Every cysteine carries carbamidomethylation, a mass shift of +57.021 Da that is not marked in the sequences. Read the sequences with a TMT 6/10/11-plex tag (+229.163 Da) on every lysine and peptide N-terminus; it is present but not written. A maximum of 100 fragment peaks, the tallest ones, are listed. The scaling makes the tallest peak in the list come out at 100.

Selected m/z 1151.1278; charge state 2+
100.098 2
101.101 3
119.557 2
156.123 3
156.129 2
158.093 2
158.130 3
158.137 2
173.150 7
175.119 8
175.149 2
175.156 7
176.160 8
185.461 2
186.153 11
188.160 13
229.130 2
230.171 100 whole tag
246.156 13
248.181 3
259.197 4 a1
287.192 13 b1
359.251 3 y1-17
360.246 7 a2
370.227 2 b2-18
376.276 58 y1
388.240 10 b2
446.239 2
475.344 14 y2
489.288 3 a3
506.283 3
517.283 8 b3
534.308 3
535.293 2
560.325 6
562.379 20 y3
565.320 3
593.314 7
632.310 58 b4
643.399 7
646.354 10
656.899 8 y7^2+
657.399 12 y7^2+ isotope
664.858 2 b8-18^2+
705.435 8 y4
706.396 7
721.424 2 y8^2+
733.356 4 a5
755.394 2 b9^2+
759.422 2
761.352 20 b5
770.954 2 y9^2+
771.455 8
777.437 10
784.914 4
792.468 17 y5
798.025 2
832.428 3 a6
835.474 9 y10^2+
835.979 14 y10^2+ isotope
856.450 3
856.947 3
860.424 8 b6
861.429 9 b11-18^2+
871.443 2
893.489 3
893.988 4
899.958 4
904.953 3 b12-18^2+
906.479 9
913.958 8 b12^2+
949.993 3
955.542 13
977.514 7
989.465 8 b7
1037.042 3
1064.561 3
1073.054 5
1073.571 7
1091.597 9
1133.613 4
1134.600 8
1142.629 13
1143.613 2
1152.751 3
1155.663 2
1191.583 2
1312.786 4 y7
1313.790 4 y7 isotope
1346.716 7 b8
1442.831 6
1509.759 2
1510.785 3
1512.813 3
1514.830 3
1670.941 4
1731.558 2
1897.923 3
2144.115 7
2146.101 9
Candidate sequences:
  GTEDEVEKYSE[Methyl]SVK (90%)
PTMs: methylation on E11; Elemental formula: C92[13C]12H168N19[15N]3O35; Theoretical neutral mass: 2300.2356 Da; Intensity explained: 59%; Backbone bonds with an ion: 13 of 13; Protein match: Tropomyosin beta chain (Tpm2, P58774); Protein positions: 52-65; Organism: Mus musculus; Measured neutral mass: 2300.241 Da

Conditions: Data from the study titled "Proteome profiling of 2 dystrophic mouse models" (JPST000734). Species: Mus musculus. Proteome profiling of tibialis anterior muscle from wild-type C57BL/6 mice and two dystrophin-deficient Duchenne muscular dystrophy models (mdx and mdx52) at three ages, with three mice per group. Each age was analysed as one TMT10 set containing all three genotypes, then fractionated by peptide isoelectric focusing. The sample: strain: C57BL/6 background; material: tibialis anterior muscle; health: mixed: healthy and Duchenne muscular dystrophy models; time: 16 weeks of age; multiplexed genotypes: wild type, mdx, mdx52 (3 mice each); fraction: IEF fraction 46. Digestion was done with trypsin. Fragmentation: HCD; instrument: Q Exactive.